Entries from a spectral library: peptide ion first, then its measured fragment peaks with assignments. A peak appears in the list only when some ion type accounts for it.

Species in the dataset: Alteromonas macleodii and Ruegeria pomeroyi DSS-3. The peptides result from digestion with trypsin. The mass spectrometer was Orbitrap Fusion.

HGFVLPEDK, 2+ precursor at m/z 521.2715
167.093 135 a2
195.088 678 b2
244.129 100 y2-H2O
262.139 761 y2
304.165 244 internal GFV
324.146 340 b3-H2O
342.156 320 b3
373.171 124 y3-H2O
391.180 79 y3
413.229 154 a4
441.224 539 b4
470.219 108 y4-H2O
488.235 999 y4
526.315 195 a5
554.309 593 b5
847.456 85 y7
904.475 215 y8
Confidence: 99%

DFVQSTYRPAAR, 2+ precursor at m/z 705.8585
158.092 49 y1-NH3
169.097 205 internal PA
175.119 529 y1
216.097 37 internal QS
219.149 81 internal FV-CO
228.134 104 internal VQ
235.107 656 a2
240.134 154 internal PAA
247.144 45 internal FV
263.102 758 b2
362.170 207 b3
367.209 40 y6 2+
397.219 78 y4-NH3
414.246 474 y4
461.246 56 y8 2+
490.232 53 b4
516.764 45 y9-NH3 2+
525.280 87 y9 2+
553.318 85 y5-NH3
574.811 123 y10 2+
639.343 38 y11-H2O 2+
648.345 999 y11 2+
696.854 157 parent-H2O 2+
697.352 211 parent-NH3 2+
716.385 127 y6-NH3
817.434 152 y7-NH3
904.462 425 y8-NH3
921.488 73 y8
997.478 146 b8
1032.522 332 y9-NH3
1049.552 74 y9
1131.590 81 y10-NH3
1208.603 127 a11
1236.603 186 b11
Confidence: 99%

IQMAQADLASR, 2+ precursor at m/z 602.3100
158.092 49 y1-NH3
159.076 80 internal AS
175.119 289 y1
200.103 74 internal AQ
203.085 34 internal MA
214.155 46 a2
225.123 204 b2-NH3
232.111 40 internal QM-CO
242.150 694 b2
260.107 45 internal QM
262.151 54 y2
316.162 34 y3-NH3
331.143 97 internal QMA
333.188 92 y3
373.189 97 b3
446.273 354 y4
536.763 135 y10-H2O 2+
561.299 130 y5
632.336 267 y6
742.387 38 y7-H2O
743.373 96 y7-NH3
760.393 284 y7
814.412 35 y8-NH3
831.431 532 y8
942.478 59 b9
962.472 999 y9
1073.506 102 y10-NH3
1090.527 50 y10
Confidence: 99%